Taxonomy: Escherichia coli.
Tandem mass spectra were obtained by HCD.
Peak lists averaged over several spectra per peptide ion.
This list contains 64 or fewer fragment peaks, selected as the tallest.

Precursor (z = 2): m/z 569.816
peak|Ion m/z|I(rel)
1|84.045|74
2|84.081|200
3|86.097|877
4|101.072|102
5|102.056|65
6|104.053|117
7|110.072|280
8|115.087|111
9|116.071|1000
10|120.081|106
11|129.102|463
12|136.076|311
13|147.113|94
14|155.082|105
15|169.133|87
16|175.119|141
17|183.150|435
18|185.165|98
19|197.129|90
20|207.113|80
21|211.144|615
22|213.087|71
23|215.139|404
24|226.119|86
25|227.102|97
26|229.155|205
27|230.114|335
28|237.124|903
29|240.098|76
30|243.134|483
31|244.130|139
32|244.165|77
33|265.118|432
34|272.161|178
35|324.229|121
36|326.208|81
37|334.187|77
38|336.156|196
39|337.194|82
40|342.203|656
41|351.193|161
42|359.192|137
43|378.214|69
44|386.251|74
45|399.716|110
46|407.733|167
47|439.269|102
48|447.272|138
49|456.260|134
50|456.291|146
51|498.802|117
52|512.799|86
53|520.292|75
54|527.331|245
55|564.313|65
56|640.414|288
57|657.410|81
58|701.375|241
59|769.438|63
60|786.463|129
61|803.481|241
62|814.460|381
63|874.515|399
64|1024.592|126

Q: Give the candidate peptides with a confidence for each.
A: TYAYLAPALR 0.99

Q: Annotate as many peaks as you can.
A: {"y1": 175.119, "y4": 456.291, "y5": 527.331, "y6": 640.414, "y7": 803.481, "y8": 874.515, "b2": 265.118, "b3": 336.156, "y4-NH3": 439.269, "a2": 237.124, "imm. L/I": 86.097, "imm. Y": 136.076}

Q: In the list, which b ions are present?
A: b2 and b3.

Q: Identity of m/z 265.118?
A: m/z 265.118 is labelled b2, which refers to the first 2 residues (TY), charge 1+.

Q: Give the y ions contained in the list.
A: y1, y4, y5, y6, y7 and y8.

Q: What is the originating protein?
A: ATP-dependent DNA helicase YoaA (yoaA, P76257), residues 52 to 61.